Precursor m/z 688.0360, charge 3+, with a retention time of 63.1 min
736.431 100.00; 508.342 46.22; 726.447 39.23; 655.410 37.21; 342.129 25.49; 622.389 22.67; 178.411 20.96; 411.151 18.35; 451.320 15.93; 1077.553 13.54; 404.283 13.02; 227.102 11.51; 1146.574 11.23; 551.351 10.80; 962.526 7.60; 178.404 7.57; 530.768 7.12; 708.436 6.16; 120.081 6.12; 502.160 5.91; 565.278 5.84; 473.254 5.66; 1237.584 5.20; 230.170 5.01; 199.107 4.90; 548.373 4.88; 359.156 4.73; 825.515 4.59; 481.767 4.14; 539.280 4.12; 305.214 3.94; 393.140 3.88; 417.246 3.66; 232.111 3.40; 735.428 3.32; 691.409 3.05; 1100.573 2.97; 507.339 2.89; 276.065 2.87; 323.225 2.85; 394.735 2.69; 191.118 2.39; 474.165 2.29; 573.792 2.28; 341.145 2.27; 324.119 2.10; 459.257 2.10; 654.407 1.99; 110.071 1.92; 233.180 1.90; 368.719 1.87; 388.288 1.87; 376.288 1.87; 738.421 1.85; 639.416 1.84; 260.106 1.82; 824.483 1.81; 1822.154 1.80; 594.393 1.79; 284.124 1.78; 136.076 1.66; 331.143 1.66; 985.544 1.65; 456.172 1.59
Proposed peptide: [+304.2071]-VFANPEDC[+57.0215]VAFGK[+304.2071] 0.99
PTMs: a TMTpro tag on the N-terminus, carbamidomethylation on C8 and a TMTpro tag on K13 | Molecular formula: C81[13C]14H146N18[15N]4O26S | Calculated mass: 2061.0850 Da | Backbone bonds with an ion: 11 of 12 | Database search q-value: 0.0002 | Protein match: Microsomal glutathione S-transferase 1 (MGST1, P10620) | Location: 43-55 | Species: Homo sapiens | Observed mass: 2061.086 Da
Matched peaks:
- 736.43: b(4)
- 508.34: y(2)
- 726.45: y(4)
- 655.41: y(3)
- 342.13: PED internal
- 622.39: b(3)
- 451.32: y(1)
- 1077.55: b(7)
- 404.28: b(1)
- 227.10: PE internal
- 551.35: b(2)
- 962.53: b(6)
- 708.44: y(4)-18
- 120.08: imm F
- 502.16: PEDC[+57.0215] internal
- 1237.58: b(8)
- 199.11: PE-28 internal
- 825.52: y(5)
- 305.21: cleaved tag
- 232.11: C[+57.0215]V-28 internal
- 1100.57: y(7)
- 276.07: DC[+57.0215] internal
- 341.15: NPE internal
- 324.12: PED-18 internal
- 376.29: a(1)
- 260.11: C[+57.0215]V internal
- 594.39: a(3)
- 331.14: C[+57.0215]VA internal
- 985.54: y(6)
- 456.17: NPED internal

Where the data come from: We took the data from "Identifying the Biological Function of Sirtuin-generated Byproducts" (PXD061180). Organism of origin: Homo sapiens. The sample: strain: HCT116; material: cell lysate; extract: soluble fraction after 48-58 °C heat gradient; multiplexed treatments: water control, O-acetyl-ADP-ribose, ADP-ribose, nicotinamide, NAD, AMP (1 mM each). Proteolytic enzyme: trypsin. Note that the data were acquired on Orbitrap Fusion Lumos with HCD fragmentation.